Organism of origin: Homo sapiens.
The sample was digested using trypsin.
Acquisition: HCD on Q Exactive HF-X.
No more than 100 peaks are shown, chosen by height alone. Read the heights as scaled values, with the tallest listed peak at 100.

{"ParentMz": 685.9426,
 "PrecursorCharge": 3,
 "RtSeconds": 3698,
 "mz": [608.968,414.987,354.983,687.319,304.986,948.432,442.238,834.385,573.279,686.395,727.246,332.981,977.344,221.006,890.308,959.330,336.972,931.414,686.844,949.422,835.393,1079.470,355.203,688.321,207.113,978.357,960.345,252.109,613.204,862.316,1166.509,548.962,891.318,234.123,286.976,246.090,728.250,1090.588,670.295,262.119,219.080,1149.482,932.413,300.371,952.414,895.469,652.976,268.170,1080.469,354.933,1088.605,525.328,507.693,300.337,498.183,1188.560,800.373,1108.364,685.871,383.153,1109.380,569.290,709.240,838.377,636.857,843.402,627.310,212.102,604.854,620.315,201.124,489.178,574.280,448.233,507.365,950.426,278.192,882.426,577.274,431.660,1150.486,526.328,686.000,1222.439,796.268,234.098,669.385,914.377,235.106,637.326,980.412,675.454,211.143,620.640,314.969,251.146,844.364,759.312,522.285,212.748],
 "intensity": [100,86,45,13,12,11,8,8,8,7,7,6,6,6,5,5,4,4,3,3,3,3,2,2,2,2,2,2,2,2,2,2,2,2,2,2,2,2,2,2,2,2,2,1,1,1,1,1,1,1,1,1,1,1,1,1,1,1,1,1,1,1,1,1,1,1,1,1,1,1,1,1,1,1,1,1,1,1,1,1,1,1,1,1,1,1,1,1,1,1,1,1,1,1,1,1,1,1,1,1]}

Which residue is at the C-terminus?
Arginine, R.

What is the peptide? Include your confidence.
GGHMDDGGYSMNFNMSSSR[Label:13C(6)]
Probability correct: 0.99
Close rivals: none

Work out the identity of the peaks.
y2 +SR[Label:13C(6)] (268.170), y3 +S (355.203), y4 +S (442.238), y5 +M (573.279), y7 +FN (834.385), y8 +N (948.432), y9 +M (1079.470), y10 +S (1166.509), b3 +GGH (252.109), b4 +M (383.153), b5 +D (498.183), b6 +D (613.204), b8 +GG (727.246), b9 +Y (890.308), b10 +S (977.344), b10++ (489.178), b11 +M (1108.364), b12 +N (1222.439), y2-NH3 (251.146), y6-NH3 (670.295), y8-NH3 (931.414), y10-NH3 (1149.482), b3-H2O (234.098), b8-H2O (709.240), b10-H2O (959.330), a9 (862.316), y5 iso1 (574.280), b8 iso1 (728.250), y7 iso1 (835.393), b9 iso1 (891.318), y8-NH3 iso1 (932.413), y9 iso1 (1080.469), y10-NH3 iso1 (1150.486)

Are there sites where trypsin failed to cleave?
It has none.

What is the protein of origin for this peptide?
RNA-binding motif protein, X chromosome (RBMX, P38159), residues 126 to 144 (other genes whose proteins hold it: 1).